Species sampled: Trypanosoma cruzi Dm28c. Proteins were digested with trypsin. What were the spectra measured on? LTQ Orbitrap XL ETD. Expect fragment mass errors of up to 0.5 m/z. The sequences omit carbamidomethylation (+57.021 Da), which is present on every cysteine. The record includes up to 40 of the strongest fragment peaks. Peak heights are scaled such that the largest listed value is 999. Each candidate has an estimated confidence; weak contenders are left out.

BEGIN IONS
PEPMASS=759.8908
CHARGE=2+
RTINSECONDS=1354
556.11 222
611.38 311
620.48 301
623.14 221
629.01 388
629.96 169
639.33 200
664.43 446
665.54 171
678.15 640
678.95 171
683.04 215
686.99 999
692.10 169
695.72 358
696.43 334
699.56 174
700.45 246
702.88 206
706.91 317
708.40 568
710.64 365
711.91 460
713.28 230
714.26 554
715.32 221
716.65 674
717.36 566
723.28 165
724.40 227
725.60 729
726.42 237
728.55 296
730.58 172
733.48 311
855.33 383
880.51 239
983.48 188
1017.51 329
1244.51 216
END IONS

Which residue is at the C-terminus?
It is lysine (K).

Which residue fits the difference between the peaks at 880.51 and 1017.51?
The residue matching the gap of 137.00 is histidine (H), residue mass 137.06.

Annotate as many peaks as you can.
664.43  y5
880.51  y7 +TD
1017.51  y8 +H
639.33  b5
855.33  b7 +TD
983.48  b8 +K
1244.51  b10 +FN
686.99  b11++ +K
723.28  b6-NH3
665.54  y5 iso1

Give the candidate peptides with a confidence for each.
MIQEHTDKFNKK (confidence 0.99)

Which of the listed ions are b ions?
b5, b7, b8, b10 and b11.